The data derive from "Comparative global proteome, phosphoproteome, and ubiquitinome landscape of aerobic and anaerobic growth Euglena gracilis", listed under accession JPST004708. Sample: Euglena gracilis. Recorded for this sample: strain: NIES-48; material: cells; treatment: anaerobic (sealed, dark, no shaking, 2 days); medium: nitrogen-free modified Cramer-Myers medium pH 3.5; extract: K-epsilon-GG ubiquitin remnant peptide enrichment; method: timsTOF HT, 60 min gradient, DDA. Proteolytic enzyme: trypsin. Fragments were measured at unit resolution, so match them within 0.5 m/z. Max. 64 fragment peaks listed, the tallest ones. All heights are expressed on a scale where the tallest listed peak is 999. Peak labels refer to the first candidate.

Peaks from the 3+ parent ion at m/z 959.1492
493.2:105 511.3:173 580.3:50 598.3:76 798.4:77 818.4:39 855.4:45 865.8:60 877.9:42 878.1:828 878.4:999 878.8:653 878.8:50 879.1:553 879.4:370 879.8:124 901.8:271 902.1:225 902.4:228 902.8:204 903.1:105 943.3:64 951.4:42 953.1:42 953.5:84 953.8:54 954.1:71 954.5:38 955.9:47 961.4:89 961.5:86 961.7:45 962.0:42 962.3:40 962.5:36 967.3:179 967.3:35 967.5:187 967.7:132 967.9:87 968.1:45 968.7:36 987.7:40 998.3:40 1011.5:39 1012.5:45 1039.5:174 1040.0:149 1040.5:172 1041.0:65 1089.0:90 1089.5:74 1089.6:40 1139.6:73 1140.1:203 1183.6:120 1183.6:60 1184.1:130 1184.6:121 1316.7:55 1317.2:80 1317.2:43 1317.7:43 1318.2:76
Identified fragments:
  1011.5 y10+
  961.4 y20++
  1039.5 y22++
  1316.7 y28++
  878.4 y28+++
  902.1 y29+++
  511.3 b6+
  598.3 b7+
  798.4 b9+
  855.4 b10+
  1184.1 b26++
  493.2 b6-H2O+
  1089.0 y23++ or b24-H2O++
  953.5 prec-H2O+++
Peptide call: ATAPGLSTVGVVGMGAMGHGIAQMTAAAGYK
Confidence: 90%
Close rivals: none close
PTMs: none
Theoretical neutral mass: 2874.4190 Da
Matched intensity: 27%
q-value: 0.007
Precursor neutral mass: 2874.426 Da
Termini: one end was not made by the enzyme
Stretches of unproven order: A1-T2, P4-L6, T8-V9, V12-I21, A22-A26, A27-K31